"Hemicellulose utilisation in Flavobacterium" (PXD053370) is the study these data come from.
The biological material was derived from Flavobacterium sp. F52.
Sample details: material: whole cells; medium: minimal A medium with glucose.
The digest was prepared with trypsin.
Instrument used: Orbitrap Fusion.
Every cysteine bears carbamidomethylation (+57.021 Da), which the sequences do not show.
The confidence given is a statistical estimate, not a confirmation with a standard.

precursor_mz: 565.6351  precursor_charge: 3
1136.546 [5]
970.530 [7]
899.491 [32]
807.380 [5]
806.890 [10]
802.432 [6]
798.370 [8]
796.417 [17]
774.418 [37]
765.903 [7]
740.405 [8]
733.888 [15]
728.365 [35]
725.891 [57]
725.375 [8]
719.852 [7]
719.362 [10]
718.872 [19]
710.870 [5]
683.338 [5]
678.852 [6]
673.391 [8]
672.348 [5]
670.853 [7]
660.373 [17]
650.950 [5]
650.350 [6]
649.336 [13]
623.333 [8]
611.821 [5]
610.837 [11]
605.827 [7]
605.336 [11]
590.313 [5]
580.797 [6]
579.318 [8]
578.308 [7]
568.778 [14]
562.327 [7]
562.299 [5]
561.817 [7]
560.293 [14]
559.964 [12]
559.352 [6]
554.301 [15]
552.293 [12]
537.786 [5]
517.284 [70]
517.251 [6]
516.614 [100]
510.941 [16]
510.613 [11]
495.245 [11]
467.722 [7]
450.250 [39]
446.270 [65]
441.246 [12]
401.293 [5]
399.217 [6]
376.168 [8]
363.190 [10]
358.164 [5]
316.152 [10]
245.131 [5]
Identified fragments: y4 446.270; y5 +I 559.352; y6 +N 673.391; y7 +E 802.432; y8 +P 899.491; y8 2+ 450.250; y9 +A 970.530; y10 2+ +H 554.301; y11 2+ +L 610.837; y12 2+ +V 660.373; y13 2+ +M 725.891; y14 2+ +P 774.418; y14 3+ 516.614; b2 +FP 245.131; b3 +M 376.168; b6 +VLH 725.375; b6 2+ 363.190; b7 +A 796.417; b10 +PEN 1136.546; b10 2+ 568.778; y8-H2O 2+ 441.246; y14-NH3 2+ 765.903; p-NH3 3+ 559.964; internal PMVLH 578.308; p-NH3 3+ M+1 560.293
Assignment: FPMVLHAPENIGLTR
Conf.: secure
Modifications: none
Formula: C77H123N21O20S
Precursor mass error: -8.2 ppm
Explained intensity: 56%
Bonds covered: 11 of 14
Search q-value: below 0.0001
From protein: Probable potassium transport system protein Kup (kup, A0A444W5D2)